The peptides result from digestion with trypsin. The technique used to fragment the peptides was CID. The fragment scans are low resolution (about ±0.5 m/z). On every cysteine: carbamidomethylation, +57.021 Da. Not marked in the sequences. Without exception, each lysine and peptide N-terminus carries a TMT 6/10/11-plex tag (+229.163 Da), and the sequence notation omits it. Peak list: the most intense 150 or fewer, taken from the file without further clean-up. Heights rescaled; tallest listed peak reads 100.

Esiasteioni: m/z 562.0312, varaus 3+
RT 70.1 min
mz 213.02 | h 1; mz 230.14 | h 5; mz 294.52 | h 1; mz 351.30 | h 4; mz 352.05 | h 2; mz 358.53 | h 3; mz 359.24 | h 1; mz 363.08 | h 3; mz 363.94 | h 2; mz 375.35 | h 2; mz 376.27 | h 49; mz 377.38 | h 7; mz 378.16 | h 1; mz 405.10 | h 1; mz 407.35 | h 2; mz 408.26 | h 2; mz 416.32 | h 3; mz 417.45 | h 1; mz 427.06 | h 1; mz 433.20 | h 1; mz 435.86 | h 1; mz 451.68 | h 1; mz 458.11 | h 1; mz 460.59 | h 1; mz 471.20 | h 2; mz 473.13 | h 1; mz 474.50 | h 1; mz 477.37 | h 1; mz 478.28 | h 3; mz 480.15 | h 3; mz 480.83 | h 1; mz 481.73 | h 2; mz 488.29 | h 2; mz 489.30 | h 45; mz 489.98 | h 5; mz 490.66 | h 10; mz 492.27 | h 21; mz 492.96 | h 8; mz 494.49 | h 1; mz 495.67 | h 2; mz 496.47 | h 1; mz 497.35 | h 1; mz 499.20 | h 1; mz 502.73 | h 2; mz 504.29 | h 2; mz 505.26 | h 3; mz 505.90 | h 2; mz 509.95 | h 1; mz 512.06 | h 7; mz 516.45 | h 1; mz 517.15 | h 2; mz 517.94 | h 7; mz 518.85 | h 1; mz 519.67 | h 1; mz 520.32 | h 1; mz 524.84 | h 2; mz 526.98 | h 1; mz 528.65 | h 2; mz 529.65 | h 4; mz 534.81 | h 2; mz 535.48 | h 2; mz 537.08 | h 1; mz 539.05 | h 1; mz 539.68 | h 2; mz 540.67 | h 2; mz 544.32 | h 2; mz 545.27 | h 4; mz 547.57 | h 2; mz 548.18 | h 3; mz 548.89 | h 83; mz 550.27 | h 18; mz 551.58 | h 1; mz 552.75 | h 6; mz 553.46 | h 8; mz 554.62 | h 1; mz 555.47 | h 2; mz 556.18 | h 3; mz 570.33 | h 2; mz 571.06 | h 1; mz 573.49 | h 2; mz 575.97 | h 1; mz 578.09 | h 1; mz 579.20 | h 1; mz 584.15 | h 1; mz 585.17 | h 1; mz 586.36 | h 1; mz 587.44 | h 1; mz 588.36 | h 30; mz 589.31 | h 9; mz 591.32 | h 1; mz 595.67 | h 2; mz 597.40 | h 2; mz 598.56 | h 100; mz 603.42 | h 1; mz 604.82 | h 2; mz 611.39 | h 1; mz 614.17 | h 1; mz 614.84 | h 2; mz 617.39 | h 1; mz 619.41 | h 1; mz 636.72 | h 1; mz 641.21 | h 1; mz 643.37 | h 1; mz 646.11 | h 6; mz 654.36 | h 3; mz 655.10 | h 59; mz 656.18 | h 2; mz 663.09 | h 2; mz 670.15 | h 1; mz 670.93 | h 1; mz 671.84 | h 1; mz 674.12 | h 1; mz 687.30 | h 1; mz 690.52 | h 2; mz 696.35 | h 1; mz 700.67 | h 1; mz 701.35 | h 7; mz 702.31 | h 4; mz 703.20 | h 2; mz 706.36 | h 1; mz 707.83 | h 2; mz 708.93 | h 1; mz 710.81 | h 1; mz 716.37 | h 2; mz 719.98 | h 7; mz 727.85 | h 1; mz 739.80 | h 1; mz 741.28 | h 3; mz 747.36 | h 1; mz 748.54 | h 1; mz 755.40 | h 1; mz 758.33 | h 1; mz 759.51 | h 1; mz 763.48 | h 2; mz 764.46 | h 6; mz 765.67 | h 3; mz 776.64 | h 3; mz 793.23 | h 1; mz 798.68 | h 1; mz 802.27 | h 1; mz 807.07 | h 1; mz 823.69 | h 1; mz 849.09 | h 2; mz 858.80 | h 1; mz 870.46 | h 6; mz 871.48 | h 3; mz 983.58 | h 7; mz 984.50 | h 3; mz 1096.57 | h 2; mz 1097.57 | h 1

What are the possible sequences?
NLIGGADIIVIK (confidence 99%)

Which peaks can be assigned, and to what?
376.27 = y1, 377.38 = y1 13C, 489.30 = y2, 548.89 = b9^2, 553.46 = b3-NH3, 554.62 = b3-NH3 13C, 570.33 = b3, 588.36 = y3, 589.31 = y3 13C, 598.56 = b10^2, 655.10 = b11^2, 870.46 = b7, 871.48 = b7 13C, 983.58 = b8, 984.50 = b8 13C, 1096.57 = b9, 1097.57 = b9 13C